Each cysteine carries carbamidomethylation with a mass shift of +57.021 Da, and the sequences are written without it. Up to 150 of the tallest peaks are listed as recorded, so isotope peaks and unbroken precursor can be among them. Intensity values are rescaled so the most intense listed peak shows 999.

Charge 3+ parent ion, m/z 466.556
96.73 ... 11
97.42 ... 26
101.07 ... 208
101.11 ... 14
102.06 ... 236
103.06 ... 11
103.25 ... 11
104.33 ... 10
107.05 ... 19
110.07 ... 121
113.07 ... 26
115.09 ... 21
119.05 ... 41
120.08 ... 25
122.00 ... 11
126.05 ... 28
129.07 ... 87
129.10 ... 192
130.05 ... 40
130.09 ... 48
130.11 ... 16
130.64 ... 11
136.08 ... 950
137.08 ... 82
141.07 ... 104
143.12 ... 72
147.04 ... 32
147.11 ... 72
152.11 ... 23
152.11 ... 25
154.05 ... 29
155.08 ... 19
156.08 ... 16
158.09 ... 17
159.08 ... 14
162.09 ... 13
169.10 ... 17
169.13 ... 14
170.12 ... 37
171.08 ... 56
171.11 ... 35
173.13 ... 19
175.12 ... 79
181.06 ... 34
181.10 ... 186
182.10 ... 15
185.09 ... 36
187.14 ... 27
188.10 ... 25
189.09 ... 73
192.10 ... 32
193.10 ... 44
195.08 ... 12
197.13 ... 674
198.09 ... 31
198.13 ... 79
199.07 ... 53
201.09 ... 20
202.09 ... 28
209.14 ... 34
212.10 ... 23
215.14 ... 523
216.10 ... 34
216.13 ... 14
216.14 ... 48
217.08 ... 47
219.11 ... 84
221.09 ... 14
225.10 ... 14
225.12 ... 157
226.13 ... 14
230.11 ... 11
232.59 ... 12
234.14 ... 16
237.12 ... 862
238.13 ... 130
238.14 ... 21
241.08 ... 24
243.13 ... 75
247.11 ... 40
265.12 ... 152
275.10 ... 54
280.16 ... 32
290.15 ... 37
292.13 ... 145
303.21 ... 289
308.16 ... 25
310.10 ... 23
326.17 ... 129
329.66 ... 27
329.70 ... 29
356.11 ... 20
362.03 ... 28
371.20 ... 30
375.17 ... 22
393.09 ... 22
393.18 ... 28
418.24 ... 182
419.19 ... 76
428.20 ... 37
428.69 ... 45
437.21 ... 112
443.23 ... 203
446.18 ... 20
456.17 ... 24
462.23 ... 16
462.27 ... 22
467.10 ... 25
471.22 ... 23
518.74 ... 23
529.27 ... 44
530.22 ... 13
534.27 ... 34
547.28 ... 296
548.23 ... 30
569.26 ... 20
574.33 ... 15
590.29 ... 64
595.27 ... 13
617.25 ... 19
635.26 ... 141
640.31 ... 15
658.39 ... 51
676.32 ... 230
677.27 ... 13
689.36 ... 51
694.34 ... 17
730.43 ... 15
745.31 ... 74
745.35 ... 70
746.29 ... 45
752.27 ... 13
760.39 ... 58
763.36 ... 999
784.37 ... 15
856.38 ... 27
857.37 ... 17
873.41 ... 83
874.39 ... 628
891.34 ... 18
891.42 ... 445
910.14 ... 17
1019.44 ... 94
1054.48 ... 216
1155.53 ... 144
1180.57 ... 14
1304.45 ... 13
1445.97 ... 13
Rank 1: ELTYQSEEDRK, confident
Mods: none; Molecular formula: C58H92N16O24; Monoisotopic mass: 1396.6470 Da; Backbone bonds with an ion: 9 of 10; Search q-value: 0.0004; Order taken from the database: E1-L2
Matched peaks:
- Imm-Q, 101.07
- Imm-K, 101.11
- a1, 102.06
- a1 isotope, 103.06
- y1-H2O, 129.10
- y1-NH3, 130.09
- y1-H2O isotope, 130.11
- Imm-Y, 136.08
- Imm-Y isotope, 137.08
- y1, 147.11
- y2^2, 152.11
- int(QS-CO), 188.10
- int(SE-CO), 189.09
- int(QS-H2O), 198.09
- int(SE-H2O), 199.07
- a2, 215.14
- int(QS), 216.10
- a2 isotope, 216.14
- int(SE), 217.08
- b2-H2O, 225.12
- b2-H2O isotope, 226.13
- int(TY-CO), 237.12
- int(TY-CO) isotope, 238.13
- b2, 243.13
- int(TY-H2O), 247.11
- int(TY), 265.12
- int(YQ), 292.13
- y2, 303.21
- b3-H2O, 326.17
- y5-H2O^2, 329.66
- int(TYQ-H2O), 375.17
- int(TYQ), 393.18
- y3, 418.24
- y7-H2O^2, 437.21
- y8-H2O^2, 518.74
- y4-H2O, 529.27
- int(EEDR), 530.22
- y4, 547.28
- y9-H2O^2, 569.26
- y5, 676.32
- y6-H2O, 745.35
- y6, 763.36
- y7-H2O, 873.41
- y7-NH3, 874.39
- y7, 891.42
- y8, 1054.48
- y9, 1155.53

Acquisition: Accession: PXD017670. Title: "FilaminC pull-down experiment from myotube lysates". Organisms in this study: Homo sapiens and Mus musculus. Conditions of this sample: strain: C2 myotubes; material: myotube lysate pull-down eluate (gel band). The peptides come from proteins digested with trypsin. Mass spectrometer: Q Exactive. The peak lists were processed by MaxQuant, which moves fragments of known charge to their 1+ m/z.